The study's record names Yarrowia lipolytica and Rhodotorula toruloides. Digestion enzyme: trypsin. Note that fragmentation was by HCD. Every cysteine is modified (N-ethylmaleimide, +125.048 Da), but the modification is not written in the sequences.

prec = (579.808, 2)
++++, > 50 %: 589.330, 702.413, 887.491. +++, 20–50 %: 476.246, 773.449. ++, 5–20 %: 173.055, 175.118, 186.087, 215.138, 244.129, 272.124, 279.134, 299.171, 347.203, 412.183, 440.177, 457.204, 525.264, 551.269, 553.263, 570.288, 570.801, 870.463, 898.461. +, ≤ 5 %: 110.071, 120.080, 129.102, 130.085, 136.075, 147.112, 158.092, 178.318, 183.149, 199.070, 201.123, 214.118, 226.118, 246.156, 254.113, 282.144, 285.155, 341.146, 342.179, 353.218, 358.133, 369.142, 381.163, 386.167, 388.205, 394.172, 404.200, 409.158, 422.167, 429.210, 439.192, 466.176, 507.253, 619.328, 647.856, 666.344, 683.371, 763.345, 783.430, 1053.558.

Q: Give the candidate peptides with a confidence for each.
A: DGVNALLETAR
Confidence in the match: almost certain, 99%

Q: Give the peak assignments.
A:
- 887.49: y8+
- 589.33: y5+
- 702.41: y6+
- 773.45: y7+
- 476.25: y4+
- 457.20: b5+
- 272.12: b3+
- 347.20: y3+
- 870.46: y8-NH3+
- 244.13: a3+
- 440.18: b5-NH3+
- 173.06: b2+
- 570.29: b6+
- 175.12: y1+
- 553.26: b6-NH3+
- 570.80: precursor-H2O++
- 299.17: NAL internal
- 186.09: NA internal
- 246.16: y2+
- 214.12: VN internal
- 158.09: y1-NH3+
- 429.21: a5+
- 386.17: b4+
- 439.19: b5-H2O+
- 683.37: b7+
- 369.14: b4-NH3+
- 666.34: b7-NH3+
- 342.18: GVNA internal
- 254.11: b3-H2O+
- 285.16: VNA internal

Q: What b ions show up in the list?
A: b2, b3, b4, b5, b6 and b7.